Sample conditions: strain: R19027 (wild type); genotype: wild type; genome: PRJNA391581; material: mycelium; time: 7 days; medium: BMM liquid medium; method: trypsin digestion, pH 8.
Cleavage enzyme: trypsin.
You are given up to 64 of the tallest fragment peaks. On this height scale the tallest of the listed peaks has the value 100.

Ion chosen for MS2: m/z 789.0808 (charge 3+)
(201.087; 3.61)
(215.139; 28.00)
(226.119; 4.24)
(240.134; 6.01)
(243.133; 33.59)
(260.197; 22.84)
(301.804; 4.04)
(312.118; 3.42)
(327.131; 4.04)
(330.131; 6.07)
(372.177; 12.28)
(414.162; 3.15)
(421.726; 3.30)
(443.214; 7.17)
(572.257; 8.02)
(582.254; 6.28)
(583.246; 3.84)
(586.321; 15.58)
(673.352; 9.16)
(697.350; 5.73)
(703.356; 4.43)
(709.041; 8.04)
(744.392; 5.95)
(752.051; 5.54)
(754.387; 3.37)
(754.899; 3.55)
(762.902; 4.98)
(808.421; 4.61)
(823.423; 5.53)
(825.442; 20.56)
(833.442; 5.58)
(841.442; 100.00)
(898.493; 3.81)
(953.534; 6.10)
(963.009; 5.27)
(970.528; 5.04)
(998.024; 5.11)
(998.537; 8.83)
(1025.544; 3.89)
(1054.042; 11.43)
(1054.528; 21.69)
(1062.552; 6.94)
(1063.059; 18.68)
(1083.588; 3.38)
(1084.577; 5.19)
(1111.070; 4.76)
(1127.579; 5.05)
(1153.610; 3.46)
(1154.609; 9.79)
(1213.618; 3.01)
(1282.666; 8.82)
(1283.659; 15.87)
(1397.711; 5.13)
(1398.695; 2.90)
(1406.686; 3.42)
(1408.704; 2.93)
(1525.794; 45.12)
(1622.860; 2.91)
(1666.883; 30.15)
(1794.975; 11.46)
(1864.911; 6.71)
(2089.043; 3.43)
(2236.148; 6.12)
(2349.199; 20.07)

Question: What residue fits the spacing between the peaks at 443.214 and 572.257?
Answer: The residue mass of glutamate (E) is 129.043, which matches the gap of 129.043.

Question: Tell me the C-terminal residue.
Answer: Lysine, symbol K.

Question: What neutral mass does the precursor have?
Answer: That works out to 2364.221 Da: (m/z − 1.00728) × 3.

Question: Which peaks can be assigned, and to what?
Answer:
internal EA	201.087
a2+	215.139
b2+	243.133
y2+	260.197
internal EEA-H2O	312.118
internal PND	327.131
internal EEA	330.131
b3+	372.177
internal SPND	414.162
b4+	443.214
b5+	572.257
internal PASPND	582.254
y5+	586.321
y6+	673.352
internal PKVEEN	697.350
y7+	744.392
b13-NH3++	754.387
b13++	762.902
y15++	833.442
y8+	841.442
y10+	1083.588
b10+	1153.610

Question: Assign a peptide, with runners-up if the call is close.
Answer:
1. LEEAEKPKVEENKPASPNDLK (99%)